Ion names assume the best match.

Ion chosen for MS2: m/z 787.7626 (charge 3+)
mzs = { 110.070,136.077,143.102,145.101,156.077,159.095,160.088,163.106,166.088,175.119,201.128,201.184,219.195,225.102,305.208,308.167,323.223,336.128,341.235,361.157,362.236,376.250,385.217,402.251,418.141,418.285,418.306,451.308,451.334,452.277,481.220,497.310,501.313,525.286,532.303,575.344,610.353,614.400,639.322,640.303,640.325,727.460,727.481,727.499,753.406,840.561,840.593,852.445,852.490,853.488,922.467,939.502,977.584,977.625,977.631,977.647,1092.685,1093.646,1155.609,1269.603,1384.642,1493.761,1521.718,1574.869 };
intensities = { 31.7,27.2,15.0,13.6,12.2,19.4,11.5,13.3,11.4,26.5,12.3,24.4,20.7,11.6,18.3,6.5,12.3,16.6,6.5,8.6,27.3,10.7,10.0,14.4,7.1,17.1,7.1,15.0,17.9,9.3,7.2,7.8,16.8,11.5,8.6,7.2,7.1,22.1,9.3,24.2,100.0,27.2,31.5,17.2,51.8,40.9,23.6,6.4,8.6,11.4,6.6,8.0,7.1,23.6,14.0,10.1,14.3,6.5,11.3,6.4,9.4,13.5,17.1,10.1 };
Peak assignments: 175.119 is y1 +R, 402.251 is y3 +NL, 501.313 is y4 +V, 614.400 is y5 +L, 727.481 is y6 +L, 840.561 is y7 +L, 977.625 is y8 +H, 362.236 is b1 +[iTRAQ8plex]-G, 640.325 is b3 +YD, 753.406 is b4 +I, 852.490 is b5 +V, 939.502 is b6 +S, 1269.603 is b10, 1384.642 is b11 +N[Deamidated], 1521.718 is b12 +H, 385.217 is y3-NH3, 922.467 is b15-NH3(2+), 497.310 is a2, 110.070 is H immonium, 136.077 is Y immonium
Best hit: [iTRAQ8plex]-GYDIVSGGTDN[Deamidated]HLLLVNLR
ID confidence: 0.75
Competing matches: [iTRAQ8plex]-GYDIVSGGTDNHLLLVNLR as its M+1 isotope (confidence 0.15)
The 1 Da shift has two readings: isotope or deamidation.

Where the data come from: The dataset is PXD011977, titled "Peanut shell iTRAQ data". Origin (species): Arachis hypogaea. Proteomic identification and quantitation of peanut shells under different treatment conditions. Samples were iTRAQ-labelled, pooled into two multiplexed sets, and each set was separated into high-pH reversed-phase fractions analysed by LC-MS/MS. Sample conditions: run type: fraction series; material: shell; extract: high-pH reversed-phase peptide fraction; itraq channels: mixed treatment conditions. The proteins underwent trypsin digestion. Tandem mass spectra were obtained on TripleTOF 5600.